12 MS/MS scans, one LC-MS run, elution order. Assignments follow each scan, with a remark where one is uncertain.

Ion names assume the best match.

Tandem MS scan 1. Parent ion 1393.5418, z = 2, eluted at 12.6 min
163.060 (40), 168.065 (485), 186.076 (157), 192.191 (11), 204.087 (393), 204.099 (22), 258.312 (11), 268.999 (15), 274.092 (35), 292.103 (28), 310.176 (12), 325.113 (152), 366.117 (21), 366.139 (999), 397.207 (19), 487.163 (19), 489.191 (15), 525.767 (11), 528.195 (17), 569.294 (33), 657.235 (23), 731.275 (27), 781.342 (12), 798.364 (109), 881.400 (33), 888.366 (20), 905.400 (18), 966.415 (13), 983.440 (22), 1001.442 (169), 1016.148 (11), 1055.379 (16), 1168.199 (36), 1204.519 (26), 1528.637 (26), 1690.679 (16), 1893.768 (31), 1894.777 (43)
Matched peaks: 310.176 (y2) | 397.207 (y3) | 569.294 (y5) | 489.191 (b5) | 168.065 (HexNAc-2H2O oxonium) | 186.076 (HexNAc-H2O oxonium) | 204.087 (HexNAc oxonium) | 366.139 (HexHexNAc oxonium) | 528.195 (Hex2HexNAc oxonium) | 798.364 (Y0) | 1001.442 (Y1) | 1204.519 (Y2) | 1528.637 (Y4) | 1690.679 (Y5)
Top hit: NDTASYK with an N-glycan of about 1988 Da, composition not settled - high
Precursor neutral mass: 2785.069 Da

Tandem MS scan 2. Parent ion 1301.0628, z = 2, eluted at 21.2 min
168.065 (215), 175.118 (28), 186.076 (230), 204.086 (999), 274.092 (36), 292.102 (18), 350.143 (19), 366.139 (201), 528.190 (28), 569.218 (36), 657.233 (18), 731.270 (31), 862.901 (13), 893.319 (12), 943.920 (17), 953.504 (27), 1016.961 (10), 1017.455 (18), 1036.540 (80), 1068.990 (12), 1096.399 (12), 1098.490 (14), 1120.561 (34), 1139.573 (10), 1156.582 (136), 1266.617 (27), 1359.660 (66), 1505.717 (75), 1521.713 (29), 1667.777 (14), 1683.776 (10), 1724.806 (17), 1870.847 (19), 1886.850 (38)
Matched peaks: none made
Top hit: no reliable match
Precursor neutral mass: 2600.111 Da

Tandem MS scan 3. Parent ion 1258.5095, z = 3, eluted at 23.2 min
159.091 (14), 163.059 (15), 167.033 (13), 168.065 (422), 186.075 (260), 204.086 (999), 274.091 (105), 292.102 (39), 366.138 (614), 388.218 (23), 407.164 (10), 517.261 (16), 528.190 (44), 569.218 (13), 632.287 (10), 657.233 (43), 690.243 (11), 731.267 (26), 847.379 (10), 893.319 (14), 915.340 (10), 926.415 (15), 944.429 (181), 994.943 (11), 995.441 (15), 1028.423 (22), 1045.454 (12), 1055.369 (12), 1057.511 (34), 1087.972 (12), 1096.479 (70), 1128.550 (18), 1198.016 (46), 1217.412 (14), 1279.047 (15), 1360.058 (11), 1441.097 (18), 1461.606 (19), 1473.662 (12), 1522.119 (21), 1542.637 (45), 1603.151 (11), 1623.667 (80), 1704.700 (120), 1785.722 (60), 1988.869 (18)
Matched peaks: 388.218 (y4) | 517.261 (y5) | 632.287 (y6) | 847.379 (y8) | 944.429 (y9) | 1057.511 (y10) | 1128.550 (y11) | 1473.662 (y14) | 1045.454 (b9) | 926.415 (y9-H2O) | 915.340 (b8-NH3) | 1028.423 (b9-NH3) | 168.065 (HexNAc-2H2O oxonium) | 186.075 (HexNAc-H2O oxonium) | 204.086 (HexNAc oxonium) | 366.138 (HexHexNAc oxonium) | 528.190 (Hex2HexNAc oxonium) | 994.943 (Y0^2+) | 1096.479 (Y1^2+) | 1198.016 (Y2^2+) | 1279.047 (Y3^2+) | 1360.058 (Y4^2+) | 1441.097 (Y5^2+) | 1988.869 (Y0) | 159.091 (imm. W) | 995.441 (Y0^2+ M+1)
Top hit: WNNTGC(cam)QALPSQDEGPSK with an N-glycan of about 1785 Da, composition not settled - high
Precursor neutral mass: 3772.507 Da

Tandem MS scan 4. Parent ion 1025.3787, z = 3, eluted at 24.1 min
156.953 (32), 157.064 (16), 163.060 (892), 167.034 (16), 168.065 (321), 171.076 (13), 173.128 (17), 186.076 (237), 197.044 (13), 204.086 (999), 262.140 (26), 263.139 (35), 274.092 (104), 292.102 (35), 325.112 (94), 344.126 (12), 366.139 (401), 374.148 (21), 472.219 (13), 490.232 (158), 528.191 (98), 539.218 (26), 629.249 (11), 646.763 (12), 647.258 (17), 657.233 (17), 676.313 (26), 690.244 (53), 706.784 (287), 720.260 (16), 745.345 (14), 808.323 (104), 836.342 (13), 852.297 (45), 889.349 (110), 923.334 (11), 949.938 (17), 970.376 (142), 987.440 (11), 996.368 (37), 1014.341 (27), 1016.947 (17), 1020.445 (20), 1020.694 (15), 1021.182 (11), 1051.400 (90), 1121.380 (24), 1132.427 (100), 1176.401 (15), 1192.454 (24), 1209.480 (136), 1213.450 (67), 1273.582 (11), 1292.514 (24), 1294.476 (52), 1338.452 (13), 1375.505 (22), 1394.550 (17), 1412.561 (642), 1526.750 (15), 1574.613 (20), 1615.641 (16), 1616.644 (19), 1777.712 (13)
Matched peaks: 262.140 (y2) | 490.232 (y4) | 676.313 (y5) | 836.342 (y6) | 996.368 (y7) | 374.148 (b3) | 720.260 (b5) | 472.219 (y4-H2O) | 168.065 (HexNAc-2H2O oxonium) | 186.076 (HexNAc-H2O oxonium) | 204.086 (HexNAc oxonium) | 366.139 (HexHexNAc oxonium) | 528.191 (Hex2HexNAc oxonium) | 539.218 (Y2^3+) | 647.258 (Y4^3+) | 706.784 (Y1^2+) | 808.323 (Y2^2+) | 889.349 (Y3^2+) | 970.376 (Y4^2+) | 1051.400 (Y5^2+) | 1209.480 (Y0) | 1412.561 (Y1) | 1615.641 (Y2) | 1777.712 (Y3) | 344.126 (internal PMD) | 1616.644 (Y2 M+1)
Top hit: VNC(cam)C(cam)WPMDK with an N-glycan of about 1865 Da, composition not settled - high
Precursor neutral mass: 3073.114 Da

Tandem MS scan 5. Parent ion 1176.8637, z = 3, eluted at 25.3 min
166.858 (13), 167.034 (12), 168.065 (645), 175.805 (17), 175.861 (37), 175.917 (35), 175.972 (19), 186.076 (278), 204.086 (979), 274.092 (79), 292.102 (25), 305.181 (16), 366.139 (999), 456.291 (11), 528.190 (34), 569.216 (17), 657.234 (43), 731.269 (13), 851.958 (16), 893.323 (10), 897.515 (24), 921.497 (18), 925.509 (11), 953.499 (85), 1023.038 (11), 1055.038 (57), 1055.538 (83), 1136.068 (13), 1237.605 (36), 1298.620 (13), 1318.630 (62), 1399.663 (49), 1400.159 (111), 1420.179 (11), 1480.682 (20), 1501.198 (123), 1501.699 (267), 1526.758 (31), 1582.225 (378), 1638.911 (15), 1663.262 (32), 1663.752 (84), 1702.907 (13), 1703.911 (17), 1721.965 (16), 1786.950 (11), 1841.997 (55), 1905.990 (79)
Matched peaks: 305.181 (y3) | 456.291 (b4) | 925.509 (b9) | 1055.538 (b10-NH3) | 897.515 (a9) | 168.065 (HexNAc-2H2O oxonium) | 186.076 (HexNAc-H2O oxonium) | 204.086 (HexNAc oxonium) | 366.139 (HexHexNAc oxonium) | 528.190 (Hex2HexNAc oxonium) | 851.958 (Y0^2+) | 953.499 (Y1^2+) | 1055.038 (Y2^2+) | 1136.068 (Y3^2+) | 1702.907 (Y0) | 1905.990 (Y1) | 1703.911 (Y0 M+1)
Top hit: VTVRPGESVM(ox)VNISAK plus an N-glycan near 1826 Da; its composition is open - high
Precursor neutral mass: 3527.569 Da

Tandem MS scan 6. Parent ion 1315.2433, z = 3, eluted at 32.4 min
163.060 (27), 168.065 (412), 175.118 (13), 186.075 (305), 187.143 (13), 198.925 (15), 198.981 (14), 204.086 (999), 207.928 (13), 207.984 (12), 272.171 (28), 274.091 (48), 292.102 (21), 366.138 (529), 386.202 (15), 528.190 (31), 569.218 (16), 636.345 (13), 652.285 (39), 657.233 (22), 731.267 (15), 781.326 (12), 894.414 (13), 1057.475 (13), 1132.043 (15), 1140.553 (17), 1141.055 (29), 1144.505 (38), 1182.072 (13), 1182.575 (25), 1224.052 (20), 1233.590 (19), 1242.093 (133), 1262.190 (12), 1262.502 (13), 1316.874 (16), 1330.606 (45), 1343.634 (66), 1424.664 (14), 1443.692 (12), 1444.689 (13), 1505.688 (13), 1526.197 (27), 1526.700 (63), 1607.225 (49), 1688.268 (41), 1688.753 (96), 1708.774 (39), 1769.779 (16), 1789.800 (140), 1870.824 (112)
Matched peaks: 175.118 (y1) | 272.171 (y2) | 652.285 (y5) | 781.326 (y6) | 894.414 (y7) | 1057.475 (y8) | 1144.505 (y9) | 1330.606 (y11) | 1443.692 (y12) | 386.202 (b4) | 636.345 (b6) | 187.143 (a2) | 168.065 (HexNAc-2H2O oxonium) | 186.075 (HexNAc-H2O oxonium) | 204.086 (HexNAc oxonium) | 366.138 (HexHexNAc oxonium) | 528.190 (Hex2HexNAc oxonium) | 1140.553 (Y0^2+) | 1242.093 (Y1^2+) | 1343.634 (Y2^2+) | 1424.664 (Y3^2+) | 1505.688 (Y4^2+) | 1141.055 (Y0^2+ M+1) | 1444.689 (y12 M+1)
Top hit: TINGIHSNISVSYLEGC(cam)YPR carrying about 1664 Da of N-glycan of unsettled composition - high
Precursor neutral mass: 3942.708 Da

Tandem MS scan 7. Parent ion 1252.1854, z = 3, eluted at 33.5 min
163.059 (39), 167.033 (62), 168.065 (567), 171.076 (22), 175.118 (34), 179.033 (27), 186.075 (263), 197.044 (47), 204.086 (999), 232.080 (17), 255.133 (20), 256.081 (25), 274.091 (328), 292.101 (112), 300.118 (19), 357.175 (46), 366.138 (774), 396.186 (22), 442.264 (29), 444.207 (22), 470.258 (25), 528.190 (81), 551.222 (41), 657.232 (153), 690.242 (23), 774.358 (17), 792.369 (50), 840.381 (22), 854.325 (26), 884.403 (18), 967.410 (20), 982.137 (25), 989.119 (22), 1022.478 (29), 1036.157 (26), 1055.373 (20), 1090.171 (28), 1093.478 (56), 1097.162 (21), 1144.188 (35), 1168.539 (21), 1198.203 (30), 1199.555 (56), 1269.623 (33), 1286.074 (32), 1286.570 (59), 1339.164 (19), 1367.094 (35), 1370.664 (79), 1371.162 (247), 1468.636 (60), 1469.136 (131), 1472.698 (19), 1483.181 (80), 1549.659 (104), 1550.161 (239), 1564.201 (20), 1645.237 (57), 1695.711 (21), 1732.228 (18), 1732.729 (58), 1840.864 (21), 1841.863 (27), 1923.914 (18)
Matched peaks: 175.118 (y1) | 551.222 (y4) | 854.325 (y7) | 967.410 (y8) | 774.358 (y14-NH3^2+) | 168.065 (HexNAc-2H2O oxonium) | 186.075 (HexNAc-H2O oxonium) | 204.086 (HexNAc oxonium) | 274.091 (NeuAc-H2O oxonium) | 292.101 (NeuAc oxonium) | 366.138 (HexHexNAc oxonium) | 528.190 (Hex2HexNAc oxonium) | 657.232 (HexHexNAcNeuAc oxonium) | 1022.478 (Y1^2+) | 1286.074 (Y4^2+) | 1367.094 (Y5^2+) | 1840.864 (Y0) | 1286.570 (Y4^2+ M+1) | 1841.863 (Y0 M+1)
Top hit: YLPVN(HexNAc4Hex5NeuAc1)SSLLTSDC(cam)SER - high
Modified residues: an N-glycan of composition HexNAc4Hex5NeuAc1 on N5 and carbamidomethylation on C13
Precursor neutral mass: 3753.534 Da

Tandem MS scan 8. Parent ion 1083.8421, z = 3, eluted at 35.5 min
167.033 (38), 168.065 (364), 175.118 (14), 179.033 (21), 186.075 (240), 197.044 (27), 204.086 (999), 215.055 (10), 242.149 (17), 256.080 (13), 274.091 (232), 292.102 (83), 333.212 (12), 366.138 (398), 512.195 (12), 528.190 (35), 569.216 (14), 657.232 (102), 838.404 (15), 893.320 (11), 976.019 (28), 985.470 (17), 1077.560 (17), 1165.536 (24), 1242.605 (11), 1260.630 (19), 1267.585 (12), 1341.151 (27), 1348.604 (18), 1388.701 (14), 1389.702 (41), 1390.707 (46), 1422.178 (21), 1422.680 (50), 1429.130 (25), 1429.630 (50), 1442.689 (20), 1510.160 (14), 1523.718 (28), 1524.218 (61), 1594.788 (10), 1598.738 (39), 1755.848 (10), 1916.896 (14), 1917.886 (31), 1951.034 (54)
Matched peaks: none made
Top hit: unassigned
Precursor neutral mass: 3248.504 Da

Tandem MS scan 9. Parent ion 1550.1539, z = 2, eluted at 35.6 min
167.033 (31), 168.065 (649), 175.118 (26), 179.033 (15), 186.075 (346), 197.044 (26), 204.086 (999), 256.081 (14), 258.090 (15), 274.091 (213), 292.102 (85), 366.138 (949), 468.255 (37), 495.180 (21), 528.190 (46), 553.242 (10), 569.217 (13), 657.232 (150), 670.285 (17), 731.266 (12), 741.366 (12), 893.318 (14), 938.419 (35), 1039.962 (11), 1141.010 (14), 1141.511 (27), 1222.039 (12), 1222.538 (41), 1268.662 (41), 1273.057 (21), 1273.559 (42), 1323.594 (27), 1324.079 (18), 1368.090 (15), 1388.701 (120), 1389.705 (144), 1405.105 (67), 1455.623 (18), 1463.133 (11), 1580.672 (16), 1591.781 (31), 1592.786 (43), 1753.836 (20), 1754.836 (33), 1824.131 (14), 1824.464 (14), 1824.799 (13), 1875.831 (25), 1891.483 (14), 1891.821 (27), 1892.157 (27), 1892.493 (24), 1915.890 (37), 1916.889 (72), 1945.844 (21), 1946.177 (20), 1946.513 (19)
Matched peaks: none made
Top hit: unidentified
Precursor neutral mass: 3098.293 Da

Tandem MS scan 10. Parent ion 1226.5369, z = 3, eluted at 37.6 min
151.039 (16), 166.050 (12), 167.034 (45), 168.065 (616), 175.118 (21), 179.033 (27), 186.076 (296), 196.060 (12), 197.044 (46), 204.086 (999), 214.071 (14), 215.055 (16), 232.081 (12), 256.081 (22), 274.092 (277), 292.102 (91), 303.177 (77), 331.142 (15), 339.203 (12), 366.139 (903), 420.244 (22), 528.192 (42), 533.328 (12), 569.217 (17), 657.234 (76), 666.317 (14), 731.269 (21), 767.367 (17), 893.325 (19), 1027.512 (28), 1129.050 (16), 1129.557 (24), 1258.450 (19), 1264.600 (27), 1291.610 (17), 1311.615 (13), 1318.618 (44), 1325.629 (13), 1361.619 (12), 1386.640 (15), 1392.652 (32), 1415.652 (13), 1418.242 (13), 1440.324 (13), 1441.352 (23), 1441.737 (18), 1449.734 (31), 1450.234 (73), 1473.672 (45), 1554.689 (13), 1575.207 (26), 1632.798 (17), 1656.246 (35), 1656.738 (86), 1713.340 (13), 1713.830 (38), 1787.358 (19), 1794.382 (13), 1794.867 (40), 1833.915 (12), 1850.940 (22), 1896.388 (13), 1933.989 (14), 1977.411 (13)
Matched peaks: 175.118 (y1) | 303.177 (y3) | 666.317 (y6) | 767.367 (y7) | 331.142 (b3) | 168.065 (HexNAc-2H2O oxonium) | 186.076 (HexNAc-H2O oxonium) | 204.086 (HexNAc oxonium) | 366.139 (HexHexNAc oxonium) | 528.192 (Hex2HexNAc oxonium) | 1027.512 (Y1^2+) | 1129.050 (Y2^2+) | 1850.940 (Y0) | 1129.557 (Y2^2+ M+1)
Top hit: GLC(cam)VLSVGANLTTFDGAR, glycosylated (about 1826 Da of glycan, composition uncertain), taking the precursor as the M+1 isotope peak - high
Precursor neutral mass: 3676.589 Da

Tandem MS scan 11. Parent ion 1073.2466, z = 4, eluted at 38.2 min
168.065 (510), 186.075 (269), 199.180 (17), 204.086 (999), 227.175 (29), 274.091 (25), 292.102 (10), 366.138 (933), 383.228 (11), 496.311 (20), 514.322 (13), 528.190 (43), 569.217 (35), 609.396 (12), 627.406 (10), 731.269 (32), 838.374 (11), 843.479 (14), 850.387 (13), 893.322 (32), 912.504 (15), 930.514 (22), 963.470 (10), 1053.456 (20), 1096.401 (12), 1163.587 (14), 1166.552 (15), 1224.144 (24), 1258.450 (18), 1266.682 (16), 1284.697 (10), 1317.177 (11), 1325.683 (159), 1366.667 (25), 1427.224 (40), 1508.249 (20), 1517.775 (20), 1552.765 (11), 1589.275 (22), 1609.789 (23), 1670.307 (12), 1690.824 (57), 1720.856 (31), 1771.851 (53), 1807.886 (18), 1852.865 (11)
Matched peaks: 850.387 (y8) | 963.470 (y9) | 1163.587 (y11) | 1517.775 (y15) | 227.175 (b2) | 514.322 (b5) | 627.406 (b6) | 843.479 (b8) | 930.514 (b9) | 1284.697 (b13) | 496.311 (b5-H2O) | 609.396 (b6-H2O) | 912.504 (b9-H2O) | 1266.682 (b13-H2O) | 199.180 (a2) | 168.065 (HexNAc-2H2O oxonium) | 186.075 (HexNAc-H2O oxonium) | 204.086 (HexNAc oxonium) | 274.091 (NeuAc-H2O oxonium) | 292.102 (NeuAc oxonium) | 366.138 (HexHexNAc oxonium) | 528.190 (Hex2HexNAc oxonium) | 1224.144 (Y0^2+) | 1325.683 (Y1^2+) | 1427.224 (Y2^2+) | 1508.249 (Y3^2+) | 1589.275 (Y4^2+) | 1670.307 (Y5^2+)
Top hit: LLISSLSESPASVSILSQADNTSK, glycosylated (about 1841 Da of glycan, composition uncertain), taking the precursor as the M+2 isotope peak - high
Precursor neutral mass: 4288.957 Da

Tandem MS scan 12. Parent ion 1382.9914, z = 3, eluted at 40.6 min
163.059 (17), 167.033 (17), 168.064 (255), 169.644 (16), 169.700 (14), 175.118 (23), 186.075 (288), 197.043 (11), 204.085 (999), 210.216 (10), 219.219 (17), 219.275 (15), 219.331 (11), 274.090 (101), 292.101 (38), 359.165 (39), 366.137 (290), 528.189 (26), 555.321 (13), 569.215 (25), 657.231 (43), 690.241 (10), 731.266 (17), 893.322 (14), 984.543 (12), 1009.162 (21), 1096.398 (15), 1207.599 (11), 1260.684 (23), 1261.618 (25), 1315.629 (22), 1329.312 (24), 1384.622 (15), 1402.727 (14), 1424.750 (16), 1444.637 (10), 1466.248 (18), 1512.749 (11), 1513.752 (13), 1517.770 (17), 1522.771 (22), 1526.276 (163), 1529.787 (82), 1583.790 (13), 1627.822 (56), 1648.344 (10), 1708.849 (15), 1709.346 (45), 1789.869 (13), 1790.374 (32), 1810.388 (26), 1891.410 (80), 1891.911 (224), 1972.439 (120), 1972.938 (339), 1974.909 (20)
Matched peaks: 175.118 (y1) | 359.165 (b3) | 984.543 (b9) | 1260.684 (b11) | 1529.787 (b14) | 1513.752 (y14-H2O) | 1512.749 (b14-NH3) | 1583.790 (b15-NH3) | 168.064 (HexNAc-2H2O oxonium) | 186.075 (HexNAc-H2O oxonium) | 204.085 (HexNAc oxonium) | 366.137 (HexHexNAc oxonium) | 528.189 (Hex2HexNAc oxonium) | 1424.750 (Y0^2+) | 1526.276 (Y1^2+) | 1627.822 (Y2^2+) | 1708.849 (Y3^2+) | 1789.869 (Y4^2+) | 1709.346 (Y3^2+ M+1) | 1790.374 (Y4^2+ M+1)
Top hit: RSDSVILNVLYGPDAPTISPLNTSYR plus an N-glycan near 1298 Da; its composition is open - high
Precursor neutral mass: 4145.952 Da

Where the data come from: Tissue samples come in paired C and N pieces from nine donors (G2–G10), possibly cancer and adjacent normal tissue. Plasma and RB samples were processed in triplicate with additional pretreatment variants (SMSC, RPR). Protease for the digest: trypsin. MS2 fragmentation method: HCD.